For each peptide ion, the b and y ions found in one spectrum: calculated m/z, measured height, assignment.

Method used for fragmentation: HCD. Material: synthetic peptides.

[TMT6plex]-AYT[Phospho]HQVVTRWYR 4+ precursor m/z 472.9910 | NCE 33
554.31; 100 = y(8)++
490.28; 74 = y(7)++
440.74; 29 = y(6)++
415.56; 17 = y(9)+++
464.27; 16 = b(2)
301.21; 15 = b(1)
175.12; 12 = y(1)
622.84; 7 = y(9)++
524.26; 6 = y(3)
338.18; 5 = y(2)
391.21; 5 = y(5)++
340.68; 2 = y(4)++
391.68; 1 = b(4)++
455.70; 1 = b(5)++

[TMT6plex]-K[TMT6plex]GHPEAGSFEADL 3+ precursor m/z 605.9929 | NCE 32
749.91; 100 = b(10)++
611.85; 73 = b(8)++
685.39; 51 = b(9)++
842.94; 45 = b(12)++
247.13; 31 = y(2)
785.42; 29 = b(11)++
568.33; 28 = b(7)++
391.26; 27 = b(3)++
504.31; 27 = b(5)++
132.10; 23 = y(1)
539.82; 18 = b(6)++
781.51; 16 = b(3)
318.17; 3 = y(3)
644.45; 3 = b(2)
439.78; 2 = b(4)++
587.43; 2 = b(1)

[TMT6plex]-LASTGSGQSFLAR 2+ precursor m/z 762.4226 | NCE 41
175.12; 100 = y(1)
343.25; 85 = b(1)
414.29; 49 = b(2)
1181.59; 34 = y(12)
746.42; 30 = b(6)
501.32; 27 = b(3)
659.39; 25 = b(5)
803.45; 24 = b(7)
1018.54; 21 = b(9)
1110.55; 21 = y(11)
931.50; 20 = b(8)
602.37; 19 = b(4)
246.16; 16 = y(2)
922.47; 16 = y(9)
359.24; 12 = y(3)
506.31; 11 = y(4)
593.34; 11 = y(5)
1023.52; 11 = y(10)
778.42; 9 = y(7)
1349.73; 9 = b(12)
1165.61; 7 = b(10)
865.45; 6 = y(8)
721.40; 4 = y(6)
1278.69; 2 = b(11)
591.30; 1 = y(12)++

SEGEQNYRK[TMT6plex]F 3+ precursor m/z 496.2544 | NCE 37
635.84; 100 = y(8)++
542.81; 20 = y(6)++
217.08; 15 = b(2)
607.33; 12 = y(7)++
523.34; 11 = y(2)
700.36; 9 = y(9)++
421.76; 7 = y(4)++
478.78; 7 = y(5)++
166.09; 2 = y(1)
340.23; 2 = y(3)++

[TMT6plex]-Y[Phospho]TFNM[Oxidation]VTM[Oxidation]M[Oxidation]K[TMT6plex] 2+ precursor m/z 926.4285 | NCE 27
376.28; 100 = y(1)
473.20; 80 = b(1)
771.39; 52 = y(4)
835.36; 48 = b(4)
1081.46; 39 = b(6)
574.25; 38 = b(2)
523.31; 32 = y(2)
721.32; 32 = b(3)
670.35; 26 = y(3)
870.46; 26 = y(5)
982.39; 25 = b(5)
1017.50; 24 = y(6)
1131.54; 17 = y(7)
1379.66; 14 = y(9)
1182.51; 12 = b(7)
1476.58; 12 = b(9)
1278.61; 11 = y(8)

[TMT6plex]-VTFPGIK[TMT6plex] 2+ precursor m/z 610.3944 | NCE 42
643.43; 100 = y(4)
430.29; 53 = b(2)
329.24; 52 = b(1)
376.28; 41 = y(1)
577.35; 28 = b(3)
891.55; 20 = y(6)
546.38; 15 = y(3)
790.50; 15 = y(5)
731.43; 8 = b(5)
489.36; 7 = y(2)
844.51; 3 = b(6)

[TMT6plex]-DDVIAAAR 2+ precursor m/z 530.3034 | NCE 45
460.22; 100 = b(2)
559.29; 100 = b(3)
175.12; 96 = y(1)
672.38; 71 = b(4)
743.41; 61 = b(5)
600.38; 55 = y(6)
715.41; 41 = y(7)
814.45; 24 = b(6)
345.20; 22 = b(1)
388.23; 20 = y(4)
501.31; 15 = y(5)
246.16; 11 = y(2)
317.19; 11 = y(3)
885.49; 10 = b(7)